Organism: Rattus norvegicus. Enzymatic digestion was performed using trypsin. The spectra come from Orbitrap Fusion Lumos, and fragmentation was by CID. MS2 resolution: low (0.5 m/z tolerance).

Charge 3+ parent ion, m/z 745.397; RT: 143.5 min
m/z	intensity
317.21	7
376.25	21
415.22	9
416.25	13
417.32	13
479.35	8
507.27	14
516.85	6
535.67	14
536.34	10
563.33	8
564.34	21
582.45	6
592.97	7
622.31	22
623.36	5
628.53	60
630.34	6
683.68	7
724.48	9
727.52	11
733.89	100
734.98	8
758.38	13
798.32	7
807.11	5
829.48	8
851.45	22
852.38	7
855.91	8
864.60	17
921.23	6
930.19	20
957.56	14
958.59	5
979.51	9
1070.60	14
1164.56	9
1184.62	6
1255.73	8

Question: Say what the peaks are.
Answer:
ion	m/z
y1	376.25
y2	507.27
y3	622.31
y5	851.45
y6	979.51
y8	1164.56
b4	630.34
b5	758.38
b6	829.48
b6++	415.22
b7	957.56
b7++	479.35
b8	1070.60
b8++	535.67
b9	1184.62
b9++	592.97
b10	1255.73
b10++	628.53
b13++	807.11
b14++	864.60
b15++	930.19
b12-H2O++	733.89
b14-H2O++ or b14-NH3++	855.91
y3 isotope	623.36
y5 isotope	852.38

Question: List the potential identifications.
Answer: (tmt)-ATDLQAQINAQTQDMK(tmt), very high

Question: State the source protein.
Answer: Apolipoprotein A-IV (Apoa4, P02651), residues 139 to 154.

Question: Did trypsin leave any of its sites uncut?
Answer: None present.

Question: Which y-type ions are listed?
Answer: y1, y2, y3, y5, y6 and y8.